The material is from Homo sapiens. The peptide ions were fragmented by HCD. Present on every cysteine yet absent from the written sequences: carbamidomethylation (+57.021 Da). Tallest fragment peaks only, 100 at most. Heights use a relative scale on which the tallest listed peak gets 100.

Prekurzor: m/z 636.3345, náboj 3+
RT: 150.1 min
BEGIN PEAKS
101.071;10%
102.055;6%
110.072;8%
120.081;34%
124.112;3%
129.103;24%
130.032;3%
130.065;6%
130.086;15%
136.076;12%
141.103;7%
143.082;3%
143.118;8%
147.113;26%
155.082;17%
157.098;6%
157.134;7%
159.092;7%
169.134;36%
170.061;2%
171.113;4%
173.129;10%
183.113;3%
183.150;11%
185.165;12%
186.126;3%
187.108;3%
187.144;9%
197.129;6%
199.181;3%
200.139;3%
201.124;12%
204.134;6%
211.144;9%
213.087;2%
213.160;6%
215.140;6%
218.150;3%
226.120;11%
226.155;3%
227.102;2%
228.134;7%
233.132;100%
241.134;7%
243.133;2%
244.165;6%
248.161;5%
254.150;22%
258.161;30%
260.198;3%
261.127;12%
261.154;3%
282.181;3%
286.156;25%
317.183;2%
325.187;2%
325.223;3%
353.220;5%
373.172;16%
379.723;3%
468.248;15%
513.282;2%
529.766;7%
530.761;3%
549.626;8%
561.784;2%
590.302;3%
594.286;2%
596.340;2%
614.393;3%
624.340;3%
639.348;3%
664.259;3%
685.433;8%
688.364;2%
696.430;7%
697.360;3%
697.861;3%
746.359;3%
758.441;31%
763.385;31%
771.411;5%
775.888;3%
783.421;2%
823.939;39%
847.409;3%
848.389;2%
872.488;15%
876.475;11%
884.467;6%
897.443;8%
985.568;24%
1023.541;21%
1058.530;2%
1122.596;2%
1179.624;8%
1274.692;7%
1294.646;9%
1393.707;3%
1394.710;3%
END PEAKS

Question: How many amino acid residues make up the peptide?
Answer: 17 residues.

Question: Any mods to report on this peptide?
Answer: Yes. Present: oxidation on M1.

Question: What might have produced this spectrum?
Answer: M(+15.99)IPGVVDGVFLPRHPQE (prob. 0.99)

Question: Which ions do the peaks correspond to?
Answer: y3 = 373.172, y6 = 763.385, y7 = 876.475, y8 = 1023.541, y9 = 1122.596, y10 = 1179.624, y11 = 1294.646, y12 = 1393.707, y12(2+) = 697.360, y15(2+) = 823.939, y15(3+) = 549.626, b2 = 261.127, b9 = 884.467, y6-17 = 746.359, y12-18(2+) = 688.364, b2-64 = 197.129, a2 = 233.132, internal PGV = 254.150, internal PGVV = 353.220, internal PGVVD = 468.248, immonium Q = 101.071, immonium E = 102.055, immonium H = 110.072, immonium F = 120.081, y12(2+) 13C = 697.861, y12 13C = 1394.710